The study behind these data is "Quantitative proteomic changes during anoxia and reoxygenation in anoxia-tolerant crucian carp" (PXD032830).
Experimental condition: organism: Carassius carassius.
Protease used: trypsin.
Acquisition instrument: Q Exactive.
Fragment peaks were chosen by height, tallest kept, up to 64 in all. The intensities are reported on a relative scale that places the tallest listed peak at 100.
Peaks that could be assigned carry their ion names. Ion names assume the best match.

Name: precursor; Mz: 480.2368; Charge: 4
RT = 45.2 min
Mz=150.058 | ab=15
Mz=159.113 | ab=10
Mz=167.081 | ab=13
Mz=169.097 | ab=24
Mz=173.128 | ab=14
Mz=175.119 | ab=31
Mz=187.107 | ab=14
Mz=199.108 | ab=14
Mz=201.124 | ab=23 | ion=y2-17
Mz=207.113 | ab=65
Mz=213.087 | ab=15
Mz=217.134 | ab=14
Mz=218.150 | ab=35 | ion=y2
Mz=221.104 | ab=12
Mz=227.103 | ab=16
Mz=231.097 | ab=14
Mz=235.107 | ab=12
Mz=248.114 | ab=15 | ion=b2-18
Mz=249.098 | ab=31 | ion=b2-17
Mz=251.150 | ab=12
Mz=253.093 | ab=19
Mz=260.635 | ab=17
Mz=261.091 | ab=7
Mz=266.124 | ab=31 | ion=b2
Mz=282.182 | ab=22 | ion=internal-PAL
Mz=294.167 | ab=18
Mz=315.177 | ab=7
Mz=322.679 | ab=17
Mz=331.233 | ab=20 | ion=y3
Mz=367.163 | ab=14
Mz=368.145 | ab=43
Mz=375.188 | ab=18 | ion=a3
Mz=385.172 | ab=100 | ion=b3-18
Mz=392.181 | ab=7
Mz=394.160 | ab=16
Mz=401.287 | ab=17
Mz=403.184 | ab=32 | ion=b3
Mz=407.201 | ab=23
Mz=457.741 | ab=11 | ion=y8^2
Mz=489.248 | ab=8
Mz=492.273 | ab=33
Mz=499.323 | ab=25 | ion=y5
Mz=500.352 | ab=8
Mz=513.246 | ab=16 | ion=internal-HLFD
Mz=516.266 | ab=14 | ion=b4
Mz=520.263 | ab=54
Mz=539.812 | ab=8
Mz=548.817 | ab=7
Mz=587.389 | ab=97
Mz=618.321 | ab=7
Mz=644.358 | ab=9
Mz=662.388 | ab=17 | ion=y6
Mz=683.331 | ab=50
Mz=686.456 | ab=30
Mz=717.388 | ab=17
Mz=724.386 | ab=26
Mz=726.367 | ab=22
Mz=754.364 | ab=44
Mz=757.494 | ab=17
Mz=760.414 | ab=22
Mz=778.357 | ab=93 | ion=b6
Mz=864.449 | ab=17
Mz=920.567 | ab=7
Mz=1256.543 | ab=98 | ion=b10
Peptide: HQHLFDPEHDYPALAK
Estimated confidence: 0.99
Not ruled out: none in contention
Calculated monoisotopic mass: 1916.9169 Da | Explained intensity: 38% | Cleavages seen: 9 of 15 | Neutral mass: 1916.918 Da | Order not shown by the fragments: H1-Q2, F5-D6, P7-E8, H9-D10, P12-A13, A15-K16